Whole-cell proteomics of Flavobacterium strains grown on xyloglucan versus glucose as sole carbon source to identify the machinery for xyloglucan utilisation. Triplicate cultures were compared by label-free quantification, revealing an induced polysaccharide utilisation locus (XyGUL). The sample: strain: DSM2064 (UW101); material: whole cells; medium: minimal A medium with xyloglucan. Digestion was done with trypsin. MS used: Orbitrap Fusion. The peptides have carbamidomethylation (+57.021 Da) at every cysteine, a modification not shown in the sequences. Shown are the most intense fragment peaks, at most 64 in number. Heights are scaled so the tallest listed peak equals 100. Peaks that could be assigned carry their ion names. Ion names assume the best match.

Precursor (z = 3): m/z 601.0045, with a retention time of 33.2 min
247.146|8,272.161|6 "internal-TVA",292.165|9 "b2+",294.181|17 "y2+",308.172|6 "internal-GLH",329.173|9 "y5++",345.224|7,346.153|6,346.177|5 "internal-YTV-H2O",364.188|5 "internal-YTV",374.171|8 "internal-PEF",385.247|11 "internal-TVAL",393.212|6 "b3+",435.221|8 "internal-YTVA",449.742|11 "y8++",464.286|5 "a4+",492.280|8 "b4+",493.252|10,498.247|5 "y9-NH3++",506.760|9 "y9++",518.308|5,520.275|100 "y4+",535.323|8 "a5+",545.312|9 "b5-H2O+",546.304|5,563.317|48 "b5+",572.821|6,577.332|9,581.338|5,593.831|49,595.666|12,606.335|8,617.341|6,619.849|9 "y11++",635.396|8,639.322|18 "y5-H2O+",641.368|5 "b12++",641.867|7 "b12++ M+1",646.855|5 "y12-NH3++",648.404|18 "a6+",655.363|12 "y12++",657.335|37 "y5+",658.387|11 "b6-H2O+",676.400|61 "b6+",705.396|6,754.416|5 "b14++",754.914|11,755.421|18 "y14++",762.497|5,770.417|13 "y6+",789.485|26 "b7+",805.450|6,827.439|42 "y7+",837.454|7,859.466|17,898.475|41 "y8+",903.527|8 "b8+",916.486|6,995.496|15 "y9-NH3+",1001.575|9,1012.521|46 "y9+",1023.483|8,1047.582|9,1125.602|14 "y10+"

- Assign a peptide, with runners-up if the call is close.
  KYTVALLNAGLHPEFK - confident, 99%

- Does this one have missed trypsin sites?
  1, namely after K1.

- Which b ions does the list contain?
  b2, b3, b4, b5, b6, b7, b8, b12 and b14.